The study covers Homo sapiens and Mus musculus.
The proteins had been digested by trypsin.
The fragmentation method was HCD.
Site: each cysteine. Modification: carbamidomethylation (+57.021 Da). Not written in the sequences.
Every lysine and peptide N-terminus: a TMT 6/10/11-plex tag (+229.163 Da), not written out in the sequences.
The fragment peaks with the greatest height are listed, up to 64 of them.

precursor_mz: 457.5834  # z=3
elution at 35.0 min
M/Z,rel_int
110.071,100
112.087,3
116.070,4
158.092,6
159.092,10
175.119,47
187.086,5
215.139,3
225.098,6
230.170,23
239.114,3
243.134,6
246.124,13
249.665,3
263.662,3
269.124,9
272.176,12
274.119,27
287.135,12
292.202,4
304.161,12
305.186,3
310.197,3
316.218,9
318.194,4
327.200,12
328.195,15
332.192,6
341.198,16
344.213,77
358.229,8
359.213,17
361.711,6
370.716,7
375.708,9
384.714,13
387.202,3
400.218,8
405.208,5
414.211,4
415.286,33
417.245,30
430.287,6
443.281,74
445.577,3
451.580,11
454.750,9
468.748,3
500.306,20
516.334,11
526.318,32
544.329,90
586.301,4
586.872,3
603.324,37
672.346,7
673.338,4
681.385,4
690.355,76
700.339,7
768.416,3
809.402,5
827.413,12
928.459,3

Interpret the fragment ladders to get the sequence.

The 3+ precursor ion, m/z 457.5834, has neutral mass 1369.728 Da.

The y series is read from the C-terminus and starts from water plus a proton (19.018):
y1 175.119: +156.101 = R
y2 304.161: +129.042 = E
y3 417.245: +113.084 = L/I
y4 603.324: +186.079 = W
y5 690.355: +87.031 = S
y6 827.413: +137.058 = H
y7 928.459: +101.046 = T
From the end of the y ladder to the whole peptide (MH+): 442.28 = a gap (could be G + R, or N + V, after taking off the terminal +229.16, in either order)

b series from the N-terminal end, starting value H+ (1.007):
b1 344.213: +343.206 = N with the terminal +229.16
b2 443.281: +99.068 = V
b3 544.329: +101.048 = T
b4 681.385: +137.056 = H
b5 768.416: +87.031 = S

Matched to NVTHSWIER, 1369.731 Da calc. The ladders do not distinguish L from I.

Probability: 99%
Fragment annotation:
| m/z | ion |
|---|---|
| 110.071 | imm. H |
| 112.087 | imm. R-17 |
| 158.092 | y(1)-17 |
| 159.092 | imm. W |
| 175.119 | y(1) |
| 215.139 | internal-IE-28 |
| 225.098 | internal-HS |
| 230.170 | tag ion |
| 239.114 | internal-TH |
| 243.134 | internal-IE |
| 246.124 | internal-SW-28 |
| 274.119 | internal-SW |
| 287.135 | y(2)-17 |
| 304.161 | y(2) |
| 316.218 | a(1) |
| 332.192 | b(4)-18(2+) |
| 341.198 | b(4)(2+) |
| 344.213 | b(1) |
| 375.708 | b(5)-18(2+) |
| 384.714 | b(5)(2+) |
| 387.202 | internal-SWI |
| 400.218 | y(3)-17 |
| 405.208 | y(6)-18(2+) |
| 414.211 | y(6)(2+) |
| 415.286 | a(2) |
| 417.245 | y(3) |
| 443.281 | b(2) |
| 451.580 | precursor-18(3+) |
| 468.748 | b(6)-18(2+) |
| 516.334 | a(3) |
| 526.318 | b(3)-18 |
| 544.329 | b(3) |
| 586.301 | y(4)-17 |
| 603.324 | y(4) |
| 672.346 | y(5)-18 |
| 681.385 | b(4) |
| 690.355 | y(5) |
| 768.416 | b(5) |
| 809.402 | y(6)-18 |
| 827.413 | y(6) |
| 928.459 | y(7) |